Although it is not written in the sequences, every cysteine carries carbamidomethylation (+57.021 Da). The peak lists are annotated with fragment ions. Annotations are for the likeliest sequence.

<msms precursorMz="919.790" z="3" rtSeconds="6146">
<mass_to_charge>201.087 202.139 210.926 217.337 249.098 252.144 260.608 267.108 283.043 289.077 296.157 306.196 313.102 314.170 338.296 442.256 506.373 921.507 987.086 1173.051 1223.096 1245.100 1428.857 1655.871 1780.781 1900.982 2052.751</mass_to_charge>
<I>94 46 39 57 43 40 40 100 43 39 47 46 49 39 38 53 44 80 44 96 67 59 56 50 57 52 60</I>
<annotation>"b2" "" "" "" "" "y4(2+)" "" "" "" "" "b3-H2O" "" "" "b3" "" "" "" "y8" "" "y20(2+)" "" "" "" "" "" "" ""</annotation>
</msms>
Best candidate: EALVNNAEEFGDRDYLPIAHELNK - 0.60
Neutral mass: 2756.348 Da

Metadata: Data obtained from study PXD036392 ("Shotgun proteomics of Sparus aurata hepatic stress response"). Sample: Sparus aurata. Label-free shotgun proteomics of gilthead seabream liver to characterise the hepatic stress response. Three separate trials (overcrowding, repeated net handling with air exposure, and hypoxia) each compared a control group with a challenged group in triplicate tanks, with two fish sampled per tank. Recorded for this sample: material: liver; trial: overcrowding; time: 54 days. The protease here was trypsin. The peptides were measured on Q Exactive.